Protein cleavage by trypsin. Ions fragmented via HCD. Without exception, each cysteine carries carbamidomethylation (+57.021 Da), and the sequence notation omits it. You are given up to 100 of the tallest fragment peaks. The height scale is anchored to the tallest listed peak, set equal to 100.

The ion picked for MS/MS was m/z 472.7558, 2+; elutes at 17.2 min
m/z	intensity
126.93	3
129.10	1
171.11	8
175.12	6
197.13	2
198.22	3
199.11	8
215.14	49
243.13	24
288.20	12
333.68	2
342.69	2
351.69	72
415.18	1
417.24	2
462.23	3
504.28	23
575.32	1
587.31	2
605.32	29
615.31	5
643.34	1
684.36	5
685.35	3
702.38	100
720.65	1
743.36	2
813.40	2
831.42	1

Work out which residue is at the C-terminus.
R, that is, arginine.

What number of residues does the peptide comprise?
Its length is 8 residues.

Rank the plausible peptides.
1) LEPTSELR | 99%

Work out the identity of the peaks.
171.11 = int PT-CO; 175.12 = y1+; 199.11 = int PT; 215.14 = a2+; 243.13 = b2+; 288.20 = y2+; 342.69 = y6-H2O++; 351.69 = y6++; 415.18 = int EPTS; 417.24 = y3+; 504.28 = y4+; 587.31 = y5-H2O+; 605.32 = y5+; 684.36 = y6-H2O+; 685.35 = y6-NH3+; 702.38 = y6+; 813.40 = y7-H2O+; 831.42 = y7+

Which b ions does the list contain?
b2.

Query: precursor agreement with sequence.
Error -0.4 ppm vs. calculated m/z 472.7560.

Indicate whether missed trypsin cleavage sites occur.
Count: 0.

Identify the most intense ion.
The peak at m/z 702.38 belongs to y6+, i.e. the last 6 residues (PTSELR), charge 1+.